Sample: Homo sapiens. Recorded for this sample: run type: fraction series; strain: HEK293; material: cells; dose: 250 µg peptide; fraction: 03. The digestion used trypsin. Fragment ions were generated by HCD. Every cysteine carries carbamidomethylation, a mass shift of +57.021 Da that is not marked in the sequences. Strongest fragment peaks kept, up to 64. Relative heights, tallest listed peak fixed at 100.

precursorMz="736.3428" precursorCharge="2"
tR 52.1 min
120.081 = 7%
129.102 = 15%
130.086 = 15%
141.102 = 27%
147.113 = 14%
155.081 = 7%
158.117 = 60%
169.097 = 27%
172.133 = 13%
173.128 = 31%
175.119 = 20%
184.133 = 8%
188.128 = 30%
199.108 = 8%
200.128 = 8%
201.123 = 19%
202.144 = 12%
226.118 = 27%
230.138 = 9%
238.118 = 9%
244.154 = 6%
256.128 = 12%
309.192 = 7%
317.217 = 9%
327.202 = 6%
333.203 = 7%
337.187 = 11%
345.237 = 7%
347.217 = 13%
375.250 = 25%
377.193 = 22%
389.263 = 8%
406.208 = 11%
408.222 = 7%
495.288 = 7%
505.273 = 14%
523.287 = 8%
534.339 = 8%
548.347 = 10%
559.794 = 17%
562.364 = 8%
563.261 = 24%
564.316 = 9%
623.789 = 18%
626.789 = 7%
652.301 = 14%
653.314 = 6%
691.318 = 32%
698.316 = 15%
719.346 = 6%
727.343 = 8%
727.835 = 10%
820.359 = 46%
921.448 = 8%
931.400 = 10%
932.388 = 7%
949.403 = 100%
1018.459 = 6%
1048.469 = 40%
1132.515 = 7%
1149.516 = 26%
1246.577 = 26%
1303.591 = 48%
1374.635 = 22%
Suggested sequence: PAGPTVEQ[Deamidated]QGEMAR, probability 0.95
Formula: C60H98N18O23S; Precursor mass error: -4.2 ppm; Intensity explained: 62%; Cleavages seen: 11 of 13; Source protein: Delta-1-pyrroline-5-carboxylate synthase (ALDH18A1, P54886); Position in protein: 358-371; Order taken from the database: G10-E11, M12-A13
Assignments: y8 949.403 | y12 1303.591 | y7 820.359 | y9 1048.469 | y6 691.318 | internal TV-28 173.128 | a2 141.102 | b2 169.097 | b3 226.118 | y10 1149.516 | y11 1246.577 | y5 563.261 | y3 377.193 | y13 1374.635 | y1 175.119 | internal TV 201.123 | y11^2 623.789 | y12^2 652.301 | b6-18 505.273 | internal GPT 256.128 | b5-18 406.208 | y8-18 931.400 | parent-17^2 727.835 | internal GPT-18 238.118 | parent-18^2 727.343 | internal PT 199.108 | b6 523.287 | internal GP 155.081 | a6 495.288